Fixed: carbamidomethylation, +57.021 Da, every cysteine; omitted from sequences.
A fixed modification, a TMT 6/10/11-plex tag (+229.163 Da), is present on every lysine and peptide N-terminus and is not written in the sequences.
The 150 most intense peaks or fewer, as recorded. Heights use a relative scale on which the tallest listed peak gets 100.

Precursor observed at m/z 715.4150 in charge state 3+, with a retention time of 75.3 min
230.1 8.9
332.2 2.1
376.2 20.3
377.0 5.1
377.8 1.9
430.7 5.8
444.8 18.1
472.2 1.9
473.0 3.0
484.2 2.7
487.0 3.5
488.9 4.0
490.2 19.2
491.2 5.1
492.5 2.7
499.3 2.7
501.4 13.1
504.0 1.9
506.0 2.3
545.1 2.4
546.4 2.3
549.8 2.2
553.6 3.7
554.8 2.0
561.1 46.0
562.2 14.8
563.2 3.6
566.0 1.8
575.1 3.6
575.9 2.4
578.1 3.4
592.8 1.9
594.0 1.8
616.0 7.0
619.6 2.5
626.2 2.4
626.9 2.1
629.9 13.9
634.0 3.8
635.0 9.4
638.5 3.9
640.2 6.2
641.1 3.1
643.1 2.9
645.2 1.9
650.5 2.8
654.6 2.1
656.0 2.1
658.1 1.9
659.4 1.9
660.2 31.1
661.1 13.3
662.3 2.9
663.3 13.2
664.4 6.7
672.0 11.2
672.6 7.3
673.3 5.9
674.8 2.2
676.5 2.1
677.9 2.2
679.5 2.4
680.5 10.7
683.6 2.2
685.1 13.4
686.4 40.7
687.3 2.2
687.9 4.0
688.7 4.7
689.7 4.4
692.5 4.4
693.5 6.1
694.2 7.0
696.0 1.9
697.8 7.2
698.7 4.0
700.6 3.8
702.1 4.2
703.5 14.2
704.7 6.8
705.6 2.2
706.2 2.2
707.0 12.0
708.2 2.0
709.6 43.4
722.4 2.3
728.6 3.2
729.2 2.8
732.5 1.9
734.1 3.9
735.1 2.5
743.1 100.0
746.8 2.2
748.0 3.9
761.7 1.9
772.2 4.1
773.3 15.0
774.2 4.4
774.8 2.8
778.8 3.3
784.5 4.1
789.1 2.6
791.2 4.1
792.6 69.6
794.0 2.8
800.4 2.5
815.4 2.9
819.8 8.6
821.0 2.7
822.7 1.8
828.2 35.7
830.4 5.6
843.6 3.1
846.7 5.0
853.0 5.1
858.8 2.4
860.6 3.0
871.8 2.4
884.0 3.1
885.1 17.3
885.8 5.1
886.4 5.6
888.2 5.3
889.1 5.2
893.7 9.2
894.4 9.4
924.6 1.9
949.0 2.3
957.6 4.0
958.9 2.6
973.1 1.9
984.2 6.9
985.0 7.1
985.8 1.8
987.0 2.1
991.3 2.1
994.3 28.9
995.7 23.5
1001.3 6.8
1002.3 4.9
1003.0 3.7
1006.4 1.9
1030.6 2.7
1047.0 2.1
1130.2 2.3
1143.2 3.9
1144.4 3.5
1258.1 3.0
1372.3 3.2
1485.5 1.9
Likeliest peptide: EFRPEIPCILVANK (very high, 99%)
PTMs: only the fixed ones; Formula: C92[13C]8H164N22[15N]2O25S; Calculated mass: 2143.2229 Da; Matched intensity: 50%; Backbone bonds with an ion: 10 of 13; Residues the ladder does not order: R3-E5, P7-C8
Matched peaks: 376.2 (y1), 377.0 (y1 iso1), 444.8 (b5++), 490.2 (y2), 491.2 (y2 iso1), 501.4 (b6++), 506.0 (b2), 561.1 (y3), 562.2 (y3 iso1), 629.9 (b8++), 660.2 (y4), 661.1 (y4 iso1), 686.4 (b9++), 709.6 (precursor-H2O+++), 743.1 (b10++), 773.3 (y5), 774.2 (y5 iso1), 792.6 (b11++), 819.8 (y12++), 828.2 (b12++), 886.4 (y6), 893.7 (y13++), 1001.3 (b6), 1002.3 (b6 iso1)

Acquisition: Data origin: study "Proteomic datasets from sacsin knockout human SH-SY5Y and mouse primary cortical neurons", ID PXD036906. Biological source: Mus musculus. Proteolytic enzyme: trypsin. Peptide fragmentation: CID. The fragment scans are low resolution (about ±0.5 m/z).